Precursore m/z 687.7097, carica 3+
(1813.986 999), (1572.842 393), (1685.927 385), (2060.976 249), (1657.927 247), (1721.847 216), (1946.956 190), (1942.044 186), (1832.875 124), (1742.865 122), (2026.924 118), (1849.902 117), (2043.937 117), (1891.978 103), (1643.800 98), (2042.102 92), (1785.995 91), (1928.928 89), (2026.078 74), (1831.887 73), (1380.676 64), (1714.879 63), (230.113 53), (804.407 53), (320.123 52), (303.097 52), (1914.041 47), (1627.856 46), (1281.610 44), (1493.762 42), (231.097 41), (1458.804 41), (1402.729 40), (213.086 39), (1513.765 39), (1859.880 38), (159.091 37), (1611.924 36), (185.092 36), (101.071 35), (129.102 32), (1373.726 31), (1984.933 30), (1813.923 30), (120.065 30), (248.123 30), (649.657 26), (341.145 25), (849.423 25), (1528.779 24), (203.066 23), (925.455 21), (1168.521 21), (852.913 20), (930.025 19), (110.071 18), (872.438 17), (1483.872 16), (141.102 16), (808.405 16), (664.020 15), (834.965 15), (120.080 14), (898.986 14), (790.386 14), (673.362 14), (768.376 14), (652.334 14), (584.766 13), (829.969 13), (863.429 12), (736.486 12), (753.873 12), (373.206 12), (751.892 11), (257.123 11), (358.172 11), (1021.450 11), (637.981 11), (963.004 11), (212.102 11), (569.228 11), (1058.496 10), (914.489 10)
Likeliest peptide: SDSVTIFRSRPVINIQQT [0.90]
Elemental formula: C89H149N27O29
Precursor mass error: +2.8 ppm
Explained intensity: 47%
Backbone bonds with an ion: 7 of 17
Organism: Bos taurus
Measured neutral mass: 2060.107 Da
Residues the ladder does not order: S1-D2, S3-V12
Peak assignments: 101.071: imm. Q, 120.065: y1, 120.080: imm. F, 203.066: b2, 230.113: y2-H2O, 231.097: y2-NH3, 248.123: y2, 358.172: y3-H2O, 673.362: b12 2+, 898.986: b16-NH3 2+, 930.025: y16 2+, 963.004: b17-NH3 2+, 1458.804: b13, 1572.842: b14, 1657.927: a15, 1685.927: b15, 1785.995: a16, 1813.986: b16, 1914.041: a17, 1942.044: b17
Probable second peptide in the scan: DPQNNLVIFHRGDHVWD, charge 3, m/z 688.00; its peaks: 213.086: b2, 320.123: y2, 341.145: b3, 569.228: b5, 1021.450: y8, 1168.521: y9, 1281.610: y10, 1380.676: y11, 1493.762: y12, 1643.800: b14, 1721.847: y14, 1742.865: b15, 1849.902: y15, 1946.956: y16

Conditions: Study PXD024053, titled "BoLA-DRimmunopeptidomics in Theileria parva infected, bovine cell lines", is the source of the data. Derived from Bos taurus. The samples were not digested with a protease.